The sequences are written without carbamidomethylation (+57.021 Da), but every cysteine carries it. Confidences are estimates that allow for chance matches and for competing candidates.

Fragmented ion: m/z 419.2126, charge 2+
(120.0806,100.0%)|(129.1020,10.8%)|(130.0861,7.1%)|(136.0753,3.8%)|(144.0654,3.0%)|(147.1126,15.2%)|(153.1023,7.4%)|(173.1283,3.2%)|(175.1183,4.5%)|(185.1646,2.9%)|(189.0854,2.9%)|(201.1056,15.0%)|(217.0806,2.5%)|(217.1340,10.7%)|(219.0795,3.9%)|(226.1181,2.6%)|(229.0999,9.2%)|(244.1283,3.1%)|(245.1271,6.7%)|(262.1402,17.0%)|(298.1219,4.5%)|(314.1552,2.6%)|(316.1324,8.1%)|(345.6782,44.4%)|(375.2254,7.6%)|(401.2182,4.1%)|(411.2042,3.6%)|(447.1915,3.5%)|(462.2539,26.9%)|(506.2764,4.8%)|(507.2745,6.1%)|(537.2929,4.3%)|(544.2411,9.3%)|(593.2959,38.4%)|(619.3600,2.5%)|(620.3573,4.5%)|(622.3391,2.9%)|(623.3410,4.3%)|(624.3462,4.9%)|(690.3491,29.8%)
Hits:
* FPMSIDK, almost certain, 99%
Chemical formula: C38H60N8O11S; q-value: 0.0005; Protein match: Coagulation factor XIII B chain (F13B, P05160); Taxon: Homo sapiens; Precursor neutral mass: 836.411 Da; Order not shown by the fragments: none
Fragment ions:
- y1+, 147.1126
- y2+, 262.1402
- y3+, 375.2254
- y4+, 462.2539
- y5+, 593.2959
- y6+, 690.3491
- y6++, 345.6782
- b2+, 245.1271
- y1-H2O+, 129.1020
- y1-NH3+, 130.0861
- y2-H2O+, 244.1283
- a2+, 217.1340
- PM-CO internal, 201.1056
- MS internal, 219.0795
- PM internal, 229.0999
- PMS-H2O internal, 298.1219
- PMS internal, 316.1324
- MSID internal, 447.1915
- PMSID internal, 544.2411
- immonium F, 120.0806

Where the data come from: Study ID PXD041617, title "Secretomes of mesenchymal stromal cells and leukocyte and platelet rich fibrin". Taxonomy: Homo sapiens. Conditions of this sample: material: L-PRF conditioned medium; extract: conditioned medium, 3 kDa ultrafiltration. The digesting enzyme was trypsin. Spectra were acquired by HCD fragmentation; the instrument was LTQ Orbitrap Elite.